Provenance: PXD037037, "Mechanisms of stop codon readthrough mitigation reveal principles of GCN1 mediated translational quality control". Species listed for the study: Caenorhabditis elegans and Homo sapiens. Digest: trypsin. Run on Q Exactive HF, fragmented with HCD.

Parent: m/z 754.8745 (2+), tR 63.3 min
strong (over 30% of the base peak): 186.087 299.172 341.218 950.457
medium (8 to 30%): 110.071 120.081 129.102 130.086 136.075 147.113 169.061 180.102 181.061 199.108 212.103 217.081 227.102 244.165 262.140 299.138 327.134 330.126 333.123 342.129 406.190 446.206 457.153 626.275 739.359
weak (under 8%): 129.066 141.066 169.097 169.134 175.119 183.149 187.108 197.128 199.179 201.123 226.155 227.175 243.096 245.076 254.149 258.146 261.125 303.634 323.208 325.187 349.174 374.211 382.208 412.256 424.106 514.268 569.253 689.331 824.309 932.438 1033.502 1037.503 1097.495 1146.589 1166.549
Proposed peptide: GQILM(+15.99)PNIGYGSN(+0.98)K
Confidence: 99%
Modifications: oxidation on M5 and deamidation on N13 | Molecular formula: C65H105N17O22S | Calculated mass: 1507.7341 Da | Cleavages seen: 11 of 13 | Species: Homo sapiens | Precursor neutral mass: 1507.734 Da | Order not shown by the fragments: G1-Q2, P6-N7
Peak assignments: b2 (186.087) | y9 (950.457) | b3 (299.172) | y1-H2O (129.102) | immonium Y (136.075) | y6 (626.275) | b2-NH3 (169.061) | y1 (147.113) | y1-NH3 (130.086) | y4 (406.190) | y2 (262.140) | y7 (739.359) | y10-CH4SO (1033.502) | ILM(+15.99) internal (374.211) | y10 (1097.495) | b4 (412.256) | PNIG internal (382.208) | y5 (569.253) | y9-H2O (932.438) | PNI internal (325.187) | y3 (349.174)